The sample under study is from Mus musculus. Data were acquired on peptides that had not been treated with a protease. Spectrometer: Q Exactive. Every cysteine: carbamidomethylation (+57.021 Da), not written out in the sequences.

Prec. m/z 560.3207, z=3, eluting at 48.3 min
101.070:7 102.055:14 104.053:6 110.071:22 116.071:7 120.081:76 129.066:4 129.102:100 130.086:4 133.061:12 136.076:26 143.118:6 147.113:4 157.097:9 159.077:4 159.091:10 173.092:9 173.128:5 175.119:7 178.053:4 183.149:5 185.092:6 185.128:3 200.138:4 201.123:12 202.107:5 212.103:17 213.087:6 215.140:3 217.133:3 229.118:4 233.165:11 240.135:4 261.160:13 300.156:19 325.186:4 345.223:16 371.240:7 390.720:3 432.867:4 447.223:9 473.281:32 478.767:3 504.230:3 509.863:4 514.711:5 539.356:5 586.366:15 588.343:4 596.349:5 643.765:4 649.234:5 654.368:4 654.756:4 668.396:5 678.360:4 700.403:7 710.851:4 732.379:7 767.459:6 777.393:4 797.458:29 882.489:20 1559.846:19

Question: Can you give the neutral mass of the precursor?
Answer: The calculation (m/z − 1.00728) × 3 returns 1677.940 Da.

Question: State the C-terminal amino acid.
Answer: Arginine, R.

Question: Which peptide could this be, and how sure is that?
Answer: SPLKLEVDPNIQAVR
Reliability: 99%

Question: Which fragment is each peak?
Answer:
101.070  imm(Q)
102.055  imm(E)
157.097  a2+
175.119  y1+
185.092  b2+
325.186  int(PNI)
345.223  y3+
390.720  y7-NH3++
473.281  y4+
539.356  b5+
586.366  y5+
668.396  b6+
700.403  y6+
767.459  b7+
797.458  y7+
882.489  b8+